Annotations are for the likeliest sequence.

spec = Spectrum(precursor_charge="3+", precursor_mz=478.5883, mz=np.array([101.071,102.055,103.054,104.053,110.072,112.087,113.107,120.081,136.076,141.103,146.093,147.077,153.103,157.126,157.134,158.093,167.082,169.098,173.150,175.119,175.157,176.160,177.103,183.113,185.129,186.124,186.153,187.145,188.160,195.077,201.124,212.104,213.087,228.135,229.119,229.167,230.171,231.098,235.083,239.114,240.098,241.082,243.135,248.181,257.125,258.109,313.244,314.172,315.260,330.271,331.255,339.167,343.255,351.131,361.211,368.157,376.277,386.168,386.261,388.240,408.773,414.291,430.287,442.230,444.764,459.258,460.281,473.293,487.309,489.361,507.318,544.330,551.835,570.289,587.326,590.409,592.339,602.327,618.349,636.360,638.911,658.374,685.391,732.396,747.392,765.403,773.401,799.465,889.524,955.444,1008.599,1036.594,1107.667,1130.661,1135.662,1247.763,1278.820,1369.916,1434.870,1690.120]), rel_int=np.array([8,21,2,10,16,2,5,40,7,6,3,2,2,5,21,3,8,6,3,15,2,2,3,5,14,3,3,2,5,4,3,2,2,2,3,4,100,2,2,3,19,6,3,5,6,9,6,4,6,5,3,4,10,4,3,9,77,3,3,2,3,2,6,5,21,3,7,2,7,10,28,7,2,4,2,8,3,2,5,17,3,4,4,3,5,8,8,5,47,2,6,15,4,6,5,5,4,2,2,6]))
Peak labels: 376.28 y1 +K(+229.16), 507.32 y2 +M, 636.36 y3 +E, 765.40 y4 +E, 185.13 b2 +AL, 314.17 b3 +E, 442.23 b4 +Q, 570.29 b5 +Q, 618.35 y3-H2O, 747.39 y4-H2O, 157.13 a2, 368.16 internal-EQQ-H2O, 386.17 internal-EQQ, 101.07 imm Q, 102.06 imm E, 104.05 imm M, 230.17 whole tag
ID: ALEQQVEEMK(+229.16)
Estimated confidence: 99%
Theoretical neutral mass: 1432.7435 Da
Mass error: -0.3 ppm
Share of listed intensity explained: 41%
Backbone bonds with an ion: 8 of 9
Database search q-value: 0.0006
Organism: Homo sapiens
Order not fixed by the main ion series: A1-L2

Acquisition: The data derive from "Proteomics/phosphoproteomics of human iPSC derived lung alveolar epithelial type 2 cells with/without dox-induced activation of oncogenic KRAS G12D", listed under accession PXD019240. Organism(s): Homo sapiens. Sample details: strain: iPSC line with NKX2-1 GFP and SFTPC tdTomato reporters; material: iPSC-derived alveolar epithelial type 2 cells; genotype: doxycycline-inducible KRAS G12D in AAVS1; extract: whole proteome; tmt mix: doxycycline vs vehicle. The peptides come from proteins digested with trypsin. Note that the instrument was Q Exactive HF-X. Where isotope peaks gave a fragment's charge, it was converted to its singly charged m/z.